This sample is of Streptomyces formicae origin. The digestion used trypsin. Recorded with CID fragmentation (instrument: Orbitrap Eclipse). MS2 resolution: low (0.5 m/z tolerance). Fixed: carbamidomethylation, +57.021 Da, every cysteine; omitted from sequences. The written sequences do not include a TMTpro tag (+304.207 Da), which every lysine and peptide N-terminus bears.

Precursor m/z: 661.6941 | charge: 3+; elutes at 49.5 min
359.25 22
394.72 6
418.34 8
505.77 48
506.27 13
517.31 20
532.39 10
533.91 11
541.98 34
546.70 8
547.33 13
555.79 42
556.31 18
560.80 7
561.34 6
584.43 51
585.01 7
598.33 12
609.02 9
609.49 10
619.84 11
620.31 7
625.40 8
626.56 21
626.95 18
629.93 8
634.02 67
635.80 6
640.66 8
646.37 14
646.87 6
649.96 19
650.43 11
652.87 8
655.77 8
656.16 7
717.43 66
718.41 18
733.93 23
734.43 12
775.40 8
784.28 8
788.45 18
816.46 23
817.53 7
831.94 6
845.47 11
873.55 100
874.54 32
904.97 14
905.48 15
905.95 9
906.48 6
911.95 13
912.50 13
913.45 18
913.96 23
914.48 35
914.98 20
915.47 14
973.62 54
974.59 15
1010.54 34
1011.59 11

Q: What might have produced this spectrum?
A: LNQGAGQHGVAETLQR - 0.99

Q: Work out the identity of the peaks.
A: 517.31: y4, 646.37: y5, 816.46: y7, 873.55: y8, 1010.54: y9, 505.77: y9^2+, 598.33: y11^2+, 418.34: b1, 532.39: b2, 788.45: b5, 845.47: b6, 973.62: b7, 555.79: b8^2+, 584.43: b9^2+, 733.93: b12^2+, 905.48: b15^2+, 560.80: y10-H2O^2+, 831.94: b14-H2O^2+, 359.25: y6^2+ or b4^2+, 634.02: y12^2+ or b10^2+, 717.43: y6 or b4, 655.77: p-H2O^3+, 874.54: y8 isotope, 974.59: b7 isotope, 1011.59: y9 isotope

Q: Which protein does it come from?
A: Uncharacterized protein (KY5_2432, A0A291Q6N6), residues 224 to 239.

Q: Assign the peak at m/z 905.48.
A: The peak at m/z 905.48 is assigned to b15^2+, which represents the first 15 residues (LNQGAGQHGVAETLQ), charge 2+.

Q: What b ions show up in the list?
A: b1, b2, b5, b6, b7, b8, b9, b12 and b15.

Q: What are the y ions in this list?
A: y4, y5, y7, y8, y9 and y11.